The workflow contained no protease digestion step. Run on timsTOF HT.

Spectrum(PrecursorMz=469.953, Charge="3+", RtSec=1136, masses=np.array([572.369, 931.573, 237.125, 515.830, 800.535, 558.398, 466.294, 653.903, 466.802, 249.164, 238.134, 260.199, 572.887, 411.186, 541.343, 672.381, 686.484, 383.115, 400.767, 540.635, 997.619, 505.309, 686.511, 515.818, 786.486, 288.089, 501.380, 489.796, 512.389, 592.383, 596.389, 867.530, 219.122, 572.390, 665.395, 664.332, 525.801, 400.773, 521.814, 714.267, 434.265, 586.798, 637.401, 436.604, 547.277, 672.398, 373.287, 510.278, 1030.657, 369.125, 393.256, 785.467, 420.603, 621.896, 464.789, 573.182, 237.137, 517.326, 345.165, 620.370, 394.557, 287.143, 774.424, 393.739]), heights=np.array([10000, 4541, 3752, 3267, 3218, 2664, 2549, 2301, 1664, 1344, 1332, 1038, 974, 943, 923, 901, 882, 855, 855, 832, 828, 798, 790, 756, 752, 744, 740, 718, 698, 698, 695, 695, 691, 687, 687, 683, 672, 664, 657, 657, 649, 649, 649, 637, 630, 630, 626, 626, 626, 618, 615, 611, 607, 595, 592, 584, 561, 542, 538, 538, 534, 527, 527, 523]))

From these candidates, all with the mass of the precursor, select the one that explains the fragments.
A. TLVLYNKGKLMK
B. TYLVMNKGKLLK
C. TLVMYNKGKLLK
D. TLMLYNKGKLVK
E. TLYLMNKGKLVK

Final answer: B, TYLVMNKGKLLK.

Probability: 99%
Peak identities: 572.369 [y10 2+], 931.573 [y8], 237.125 [a2], 515.830 [y9 2+], 800.535 [y7], 558.398 [y5], 466.294 [y8 2+], 653.903 [y11 2+], 260.199 [y2], 686.484 [y6], 501.380 [y4], 400.773 [y7 2+], 373.287 [y3], 1030.657 [y9]